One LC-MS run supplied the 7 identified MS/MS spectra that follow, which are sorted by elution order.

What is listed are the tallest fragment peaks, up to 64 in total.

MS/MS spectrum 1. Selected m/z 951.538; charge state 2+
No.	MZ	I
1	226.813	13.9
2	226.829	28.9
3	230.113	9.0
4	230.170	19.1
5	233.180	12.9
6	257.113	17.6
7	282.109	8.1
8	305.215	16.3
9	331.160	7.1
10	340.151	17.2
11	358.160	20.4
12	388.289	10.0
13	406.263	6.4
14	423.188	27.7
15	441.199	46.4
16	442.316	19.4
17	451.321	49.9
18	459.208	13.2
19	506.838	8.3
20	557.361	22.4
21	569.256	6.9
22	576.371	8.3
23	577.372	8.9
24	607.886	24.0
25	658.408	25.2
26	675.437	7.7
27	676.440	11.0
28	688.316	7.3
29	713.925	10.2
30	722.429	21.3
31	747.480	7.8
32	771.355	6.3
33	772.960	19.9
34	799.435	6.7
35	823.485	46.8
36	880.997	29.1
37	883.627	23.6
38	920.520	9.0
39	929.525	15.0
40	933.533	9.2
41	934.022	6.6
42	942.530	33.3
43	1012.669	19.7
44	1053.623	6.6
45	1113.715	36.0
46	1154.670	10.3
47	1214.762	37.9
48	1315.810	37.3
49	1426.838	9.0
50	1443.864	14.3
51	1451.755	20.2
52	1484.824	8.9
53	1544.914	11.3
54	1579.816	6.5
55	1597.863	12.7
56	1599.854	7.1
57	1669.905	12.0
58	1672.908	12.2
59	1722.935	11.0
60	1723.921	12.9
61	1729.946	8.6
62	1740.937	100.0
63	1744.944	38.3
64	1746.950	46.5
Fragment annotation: 230.113 (TQ internal) | 257.113 (b2) | 305.215 (tag ion) | 331.160 (TTQ internal) | 340.151 (b3-18) | 358.160 (b3) | 441.199 (b4-18) | 451.321 (y1) | 459.208 (b4) | 569.256 (b5-18) | 607.886 (y5^2) | 658.408 (y6^2) | 688.316 (b6) | 713.925 (y7-17^2) | 771.355 (b7-18) | 772.960 (y8^2) | 823.485 (y9^2) | 880.997 (y10^2) | 883.627 (y2) | 942.530 (prec-18^2) | 1012.669 (y3) | 1113.715 (y4) | 1214.762 (y5) | 1315.810 (y6) | 1426.838 (y7-17) | 1443.864 (y7) | 1451.755 (b10) | 1544.914 (y8)
Rank 1: [+42.0106]-VDTTQTTTEK[+304.2071]K[+304.2071]
Confidence: 0.99
PTMs: acetylation on the N-terminus, a TMTpro tag on K10 and a TMTpro tag on K11
Precursor neutral mass: 1901.061 Da
Residues whose order the peaks leave open: none

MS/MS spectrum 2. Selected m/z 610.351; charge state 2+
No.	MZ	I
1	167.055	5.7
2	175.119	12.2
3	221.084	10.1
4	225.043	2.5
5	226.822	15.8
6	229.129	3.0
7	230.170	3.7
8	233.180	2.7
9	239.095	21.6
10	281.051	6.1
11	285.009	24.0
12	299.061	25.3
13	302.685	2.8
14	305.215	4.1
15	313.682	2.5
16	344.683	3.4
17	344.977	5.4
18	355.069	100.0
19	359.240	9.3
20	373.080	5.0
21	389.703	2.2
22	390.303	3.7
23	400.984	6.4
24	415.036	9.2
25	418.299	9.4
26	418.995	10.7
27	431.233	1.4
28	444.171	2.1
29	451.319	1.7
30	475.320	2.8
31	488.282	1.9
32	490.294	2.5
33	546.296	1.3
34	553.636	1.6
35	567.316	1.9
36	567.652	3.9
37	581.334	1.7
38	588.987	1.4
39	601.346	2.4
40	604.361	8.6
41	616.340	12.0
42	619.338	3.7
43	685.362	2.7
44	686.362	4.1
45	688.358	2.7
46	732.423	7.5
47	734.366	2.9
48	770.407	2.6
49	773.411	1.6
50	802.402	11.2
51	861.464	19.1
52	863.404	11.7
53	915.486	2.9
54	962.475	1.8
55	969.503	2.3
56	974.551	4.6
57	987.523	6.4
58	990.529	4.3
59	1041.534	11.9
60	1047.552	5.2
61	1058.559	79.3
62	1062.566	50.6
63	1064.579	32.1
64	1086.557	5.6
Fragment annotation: 175.119 (y1) | 229.129 (y2-17) | 305.215 (tag ion) | 359.240 (y3) | 390.303 (a1) | 418.299 (b1) | 475.320 (b2) | 488.282 (y4) | 601.346 (prec-18^2) | 604.361 (b3) | 616.340 (y5) | 732.423 (b4) | 802.402 (y7) | 861.464 (b5) | 974.551 (b6)
Rank 1: [+304.2071]-IGEQELAR
Confidence: 0.99
PTMs: a TMTpro tag on the N-terminus
Precursor neutral mass: 1218.687 Da
Residues whose order the peaks leave open: none

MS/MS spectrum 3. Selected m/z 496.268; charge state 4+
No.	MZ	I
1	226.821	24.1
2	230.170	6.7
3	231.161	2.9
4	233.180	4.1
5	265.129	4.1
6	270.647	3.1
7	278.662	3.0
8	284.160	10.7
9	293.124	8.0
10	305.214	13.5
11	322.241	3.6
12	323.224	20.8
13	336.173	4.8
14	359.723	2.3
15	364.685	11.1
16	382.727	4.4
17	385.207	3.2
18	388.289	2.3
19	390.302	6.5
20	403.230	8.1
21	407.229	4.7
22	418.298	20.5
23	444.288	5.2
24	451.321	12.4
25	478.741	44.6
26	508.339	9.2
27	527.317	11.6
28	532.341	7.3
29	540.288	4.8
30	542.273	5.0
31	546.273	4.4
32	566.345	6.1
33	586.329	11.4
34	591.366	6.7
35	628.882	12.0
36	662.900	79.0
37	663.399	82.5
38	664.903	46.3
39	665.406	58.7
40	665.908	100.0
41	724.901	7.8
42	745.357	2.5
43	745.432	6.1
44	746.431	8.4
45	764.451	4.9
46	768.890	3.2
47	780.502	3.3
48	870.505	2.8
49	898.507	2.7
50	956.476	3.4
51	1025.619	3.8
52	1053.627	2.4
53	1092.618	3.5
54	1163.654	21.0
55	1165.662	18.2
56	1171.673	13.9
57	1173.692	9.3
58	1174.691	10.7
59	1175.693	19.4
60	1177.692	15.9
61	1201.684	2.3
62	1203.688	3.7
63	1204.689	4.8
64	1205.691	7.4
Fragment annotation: 278.662 (b2^2) | 305.214 (tag ion) | 336.173 (b3^2) | 364.685 (b4^2) | 382.727 (y4^2) | 451.321 (y1) | 478.741 (b6^2) | 566.345 (y2) | 746.431 (y4-18) | 764.451 (y4) | 956.476 (b6)
Rank 1: [+304.2071]-HNDGLDYVPTDK[+304.2071]
Confidence: 0.85
PTMs: a TMTpro tag on the N-terminus and a TMTpro tag on K12
Precursor neutral mass: 1981.043 Da
Residues whose order the peaks leave open: H1-N2, L5-D6, Y7-V8, P9-T10

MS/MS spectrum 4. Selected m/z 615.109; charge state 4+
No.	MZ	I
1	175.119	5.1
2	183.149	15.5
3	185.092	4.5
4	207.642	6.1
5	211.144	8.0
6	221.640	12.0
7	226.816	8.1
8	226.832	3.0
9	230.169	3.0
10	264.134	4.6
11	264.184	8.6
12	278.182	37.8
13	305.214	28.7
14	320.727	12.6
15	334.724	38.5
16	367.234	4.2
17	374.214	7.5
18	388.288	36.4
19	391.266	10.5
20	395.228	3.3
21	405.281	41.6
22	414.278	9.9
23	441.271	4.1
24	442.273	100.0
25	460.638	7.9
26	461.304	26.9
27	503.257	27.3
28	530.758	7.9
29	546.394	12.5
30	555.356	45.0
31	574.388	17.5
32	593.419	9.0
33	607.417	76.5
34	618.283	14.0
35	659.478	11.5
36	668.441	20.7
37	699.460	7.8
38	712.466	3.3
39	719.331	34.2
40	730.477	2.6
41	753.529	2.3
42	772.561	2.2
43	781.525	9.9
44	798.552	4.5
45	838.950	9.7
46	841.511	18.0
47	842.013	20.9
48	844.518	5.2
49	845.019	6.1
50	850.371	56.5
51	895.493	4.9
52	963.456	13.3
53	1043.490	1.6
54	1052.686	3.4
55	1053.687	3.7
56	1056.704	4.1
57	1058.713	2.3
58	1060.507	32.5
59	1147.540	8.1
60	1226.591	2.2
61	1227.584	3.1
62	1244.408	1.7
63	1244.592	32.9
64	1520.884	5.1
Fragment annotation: 175.119 (y1) | 183.149 (PI-28 internal) | 185.092 (PS internal) | 211.144 (PI internal) | 221.640 (b1^2) | 278.182 (b2^2) | 305.214 (tag ion) | 334.724 (b3^2) | 374.214 (y3) | 391.266 (b4^2) | 395.228 (PSPI internal) | 405.281 (b5^3) | 414.278 (a1) | 442.273 (b1) | 503.257 (y4) | 530.758 (y9^2) | 546.394 (LK[+304.2071] internal) | 555.356 (b2) | 607.417 (b5^2) | 618.283 (y5) | 659.478 (LLK[+304.2071] internal) | 668.441 (b3) | 699.460 (b7^2) | 719.331 (y6) | 730.477 (LK[+304.2071]PS internal) | 753.529 (a4) | 772.561 (ILLK[+304.2071] internal) | 781.525 (b4) | 838.950 (y12^2) | 850.371 (y7) | 895.493 (y13^2) | 963.456 (y8) | 1043.490 (y9-17) | 1060.507 (y9) | 1147.540 (y10) | 1226.591 (y11-18) | 1227.584 (y11-18+i) | 1244.592 (y11)
Rank 1: [+304.2071]-HILLK[+304.2071]PSPIMTDEQAR
Confidence: 0.99
PTMs: a TMTpro tag on the N-terminus and a TMTpro tag on K5
Precursor neutral mass: 2456.407 Da
Residues whose order the peaks leave open: Q14-A15

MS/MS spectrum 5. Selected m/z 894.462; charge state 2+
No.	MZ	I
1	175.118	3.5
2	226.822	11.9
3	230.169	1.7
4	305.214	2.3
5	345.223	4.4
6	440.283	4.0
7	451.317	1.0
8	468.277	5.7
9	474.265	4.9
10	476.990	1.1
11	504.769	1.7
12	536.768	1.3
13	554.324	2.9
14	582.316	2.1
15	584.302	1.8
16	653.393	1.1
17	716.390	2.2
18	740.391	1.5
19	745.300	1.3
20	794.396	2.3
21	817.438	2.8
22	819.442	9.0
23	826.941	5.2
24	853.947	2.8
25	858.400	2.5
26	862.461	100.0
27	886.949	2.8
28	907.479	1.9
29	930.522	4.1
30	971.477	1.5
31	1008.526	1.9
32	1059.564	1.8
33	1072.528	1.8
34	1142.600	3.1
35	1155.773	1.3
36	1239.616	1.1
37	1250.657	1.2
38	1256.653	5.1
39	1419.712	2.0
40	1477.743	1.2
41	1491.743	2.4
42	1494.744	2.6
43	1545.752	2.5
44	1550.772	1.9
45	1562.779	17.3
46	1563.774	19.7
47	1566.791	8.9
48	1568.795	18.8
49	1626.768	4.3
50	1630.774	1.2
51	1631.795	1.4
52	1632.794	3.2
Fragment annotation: 175.118 (y1) | 305.214 (tag ion) | 345.223 (y3) | 440.283 (a1) | 468.277 (b1) | 474.265 (y4) | 554.324 (a2) | 582.316 (b2) | 716.390 (y6) | 794.396 (b4-64) | 817.438 (y7) | 858.400 (b4) | 862.461 (prec-64^2) | 907.479 (b5-64) | 930.522 (y8) | 971.477 (b5) | 1008.526 (b6-64) | 1059.564 (y9) | 1072.528 (b6) | 1142.600 (y10-64) | 1250.657 (b8-64)
Rank 1: [+304.2071]-YNM[+15.9949]ELTLEEAVR
Confidence: 0.90
PTMs: a TMTpro tag on the N-terminus and oxidation on M3
Precursor neutral mass: 1786.909 Da
Residues whose order the peaks leave open: L7-E8, A10-V11

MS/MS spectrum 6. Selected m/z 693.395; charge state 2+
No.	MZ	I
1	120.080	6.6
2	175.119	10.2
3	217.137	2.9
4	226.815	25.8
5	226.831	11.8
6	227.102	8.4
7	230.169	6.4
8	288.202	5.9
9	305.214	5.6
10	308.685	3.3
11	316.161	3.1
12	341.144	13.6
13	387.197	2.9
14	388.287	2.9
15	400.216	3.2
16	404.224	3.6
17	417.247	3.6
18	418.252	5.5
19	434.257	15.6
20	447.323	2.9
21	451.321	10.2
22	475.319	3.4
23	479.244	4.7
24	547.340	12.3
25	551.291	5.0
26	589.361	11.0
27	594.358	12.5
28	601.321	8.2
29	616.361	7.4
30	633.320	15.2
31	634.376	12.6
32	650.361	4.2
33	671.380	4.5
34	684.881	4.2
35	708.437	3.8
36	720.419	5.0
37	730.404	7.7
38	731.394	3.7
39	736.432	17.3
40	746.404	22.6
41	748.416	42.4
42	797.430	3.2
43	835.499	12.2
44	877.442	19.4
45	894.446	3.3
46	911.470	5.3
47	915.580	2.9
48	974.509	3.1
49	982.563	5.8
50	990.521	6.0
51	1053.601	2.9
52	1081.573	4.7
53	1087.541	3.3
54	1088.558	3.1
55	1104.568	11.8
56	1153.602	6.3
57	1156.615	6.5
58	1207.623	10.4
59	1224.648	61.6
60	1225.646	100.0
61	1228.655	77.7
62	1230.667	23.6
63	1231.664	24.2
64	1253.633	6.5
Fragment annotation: 120.080 (Imm-F) | 175.119 (y1) | 305.214 (tag ion) | 316.161 (y3-17) | 387.197 (y4-17) | 404.224 (y4) | 447.323 (a2) | 475.319 (b2) | 551.291 (y5) | 589.361 (b3) | 650.361 (y6) | 684.881 (prec-17^2) | 708.437 (a4) | 736.432 (b4) | 797.430 (y7) | 835.499 (b5) | 894.446 (y8-17) | 911.470 (y8) | 982.563 (b6) | 1053.601 (b7)
Rank 1: [+304.2071]-GINFVFATGR
Confidence: 0.90
PTMs: a TMTpro tag on the N-terminus
Precursor neutral mass: 1384.775 Da
Residues whose order the peaks leave open: G1-I2, T8-G9
Probably co-isolated: [+304.2071]-EISNPENLMLSEELR, charge 3, m/z 693.36; its peaks: 288.202 (y2) | 417.247 (y3) | 547.340 (b2) | 633.320 (y5) | 634.376 (b3) | 746.404 (y6) | 748.416 (b4) | 877.442 (y7) | 974.509 (b6) | 990.521 (y8) | 1088.558 (b7) | 1104.568 (y9)

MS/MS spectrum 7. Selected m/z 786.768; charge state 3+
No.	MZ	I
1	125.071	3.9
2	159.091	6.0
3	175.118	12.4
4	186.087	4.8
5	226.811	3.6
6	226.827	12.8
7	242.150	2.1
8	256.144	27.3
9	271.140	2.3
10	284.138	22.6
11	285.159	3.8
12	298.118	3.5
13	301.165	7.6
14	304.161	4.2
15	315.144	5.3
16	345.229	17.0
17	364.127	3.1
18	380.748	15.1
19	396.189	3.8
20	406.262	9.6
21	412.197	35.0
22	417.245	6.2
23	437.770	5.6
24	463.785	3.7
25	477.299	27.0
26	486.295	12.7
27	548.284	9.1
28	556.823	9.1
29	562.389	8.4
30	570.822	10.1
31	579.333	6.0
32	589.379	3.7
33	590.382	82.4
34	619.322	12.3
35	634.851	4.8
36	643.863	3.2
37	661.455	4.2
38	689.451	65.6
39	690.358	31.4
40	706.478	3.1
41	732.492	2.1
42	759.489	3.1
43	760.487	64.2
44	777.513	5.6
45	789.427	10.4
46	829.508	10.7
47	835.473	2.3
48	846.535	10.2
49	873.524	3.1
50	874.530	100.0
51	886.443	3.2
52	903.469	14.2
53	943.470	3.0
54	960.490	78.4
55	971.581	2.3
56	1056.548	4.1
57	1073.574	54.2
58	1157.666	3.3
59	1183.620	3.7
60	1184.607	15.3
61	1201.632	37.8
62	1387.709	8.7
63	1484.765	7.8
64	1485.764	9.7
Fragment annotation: 159.091 (Imm-W) | 175.118 (y1) | 186.087 (AN internal) | 242.150 (QL internal) | 256.144 (PW-28 internal) | 271.140 (GNV internal) | 284.138 (PW internal) | 304.161 (y2) | 315.144 (WQ internal) | 406.262 (b1) | 412.197 (PWQ internal) | 417.245 (y3) | 477.299 (b2) | 548.284 (y4) | 562.389 (a3) | 590.382 (b3) | 619.322 (y5) | 661.455 (a4) | 689.451 (b4) | 690.358 (y6) | 732.492 (a5) | 760.487 (b5) | 789.427 (y7) | 846.535 (a6) | 874.530 (b6) | 886.443 (y8-17) | 903.469 (y8) | 943.470 (y9-17) | 960.490 (y9) | 971.581 (b7) | 1056.548 (y10-17) | 1073.574 (y10) | 1157.666 (b8) | 1183.620 (y11-18) | 1184.607 (y11-17) | 1201.632 (y11) | 1387.709 (y12) | 1484.765 (y13) | 1485.764 (y13+i)
Rank 1: [+304.2071]-TALVANPWQLGNVAAMLER
Confidence: 0.99
PTMs: a TMTpro tag on the N-terminus
Precursor neutral mass: 2357.282 Da
Residues whose order the peaks leave open: none

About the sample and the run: Digestion was done with trypsin. Instrument | Orbitrap Fusion Lumos.